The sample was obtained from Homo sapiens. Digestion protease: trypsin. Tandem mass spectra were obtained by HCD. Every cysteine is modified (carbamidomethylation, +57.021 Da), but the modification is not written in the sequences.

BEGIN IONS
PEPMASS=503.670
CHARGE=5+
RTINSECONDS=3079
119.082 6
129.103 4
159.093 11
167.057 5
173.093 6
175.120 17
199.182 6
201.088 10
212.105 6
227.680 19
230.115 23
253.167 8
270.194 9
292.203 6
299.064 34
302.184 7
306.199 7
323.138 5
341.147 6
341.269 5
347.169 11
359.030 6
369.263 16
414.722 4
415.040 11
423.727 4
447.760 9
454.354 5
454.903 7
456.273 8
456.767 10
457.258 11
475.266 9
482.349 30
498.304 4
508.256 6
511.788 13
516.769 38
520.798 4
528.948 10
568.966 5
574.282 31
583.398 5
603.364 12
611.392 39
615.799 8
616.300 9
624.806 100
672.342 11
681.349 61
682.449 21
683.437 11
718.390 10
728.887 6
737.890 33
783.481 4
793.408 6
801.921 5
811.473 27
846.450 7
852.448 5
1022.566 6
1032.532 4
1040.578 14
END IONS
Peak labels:
m/z 159.093: y4^3+
m/z 173.093: internal EA-28
m/z 175.120: y1
m/z 201.088: internal EA
m/z 212.105: internal TQ-18
m/z 230.115: internal TQ
m/z 253.167: b2-17
m/z 270.194: b2
m/z 302.184: y5^2+
m/z 306.199: b5^2+
m/z 341.269: a3
m/z 347.169: y3
m/z 369.263: b3
m/z 414.722: y7-18^2+
m/z 423.727: y7^2+
m/z 447.760: b8-18^2+
m/z 454.354: a4
m/z 456.767: b8^2+
m/z 457.258: y4-18
m/z 475.266: y4
m/z 482.349: b4
m/z 498.304: internal RVLE
m/z 508.256: y8-17^2+
m/z 511.788: b9-18^2+
m/z 516.769: y8^2+
m/z 520.798: b9^2+
m/z 574.282: y9^2+
m/z 583.398: a5
m/z 603.364: y5
m/z 611.392: b5
m/z 615.799: y10-18^2+
m/z 616.300: y10-18^2+ 13C
m/z 624.806: y10^2+
m/z 672.342: y11-18^2+
m/z 681.349: y11^2+
m/z 718.390: y6
m/z 728.887: y12-18^2+
m/z 737.890: y12^2+
m/z 783.481: a7
m/z 793.408: y13-17^2+
m/z 801.921: y13^2+
m/z 811.473: b7
m/z 846.450: y7
m/z 852.448: y14^2+
m/z 1022.566: b9-18
m/z 1032.532: y8
m/z 1040.578: b9
Candidate peptides:
- LRVLEAETQILTDWQDKKGDR (90%)
Chemical formula: C109H180N32O36 | Calculated monoisotopic mass: 2513.3238 Da | Explained intensity: 80% | Cleavages seen: 17 of 20 | Source protein: Transcriptional adapter 3 (TADA3, O75528) | Observed mass: 2513.314 Da | Order not shown by the fragments: L1-R2, A6-E7, G19-D20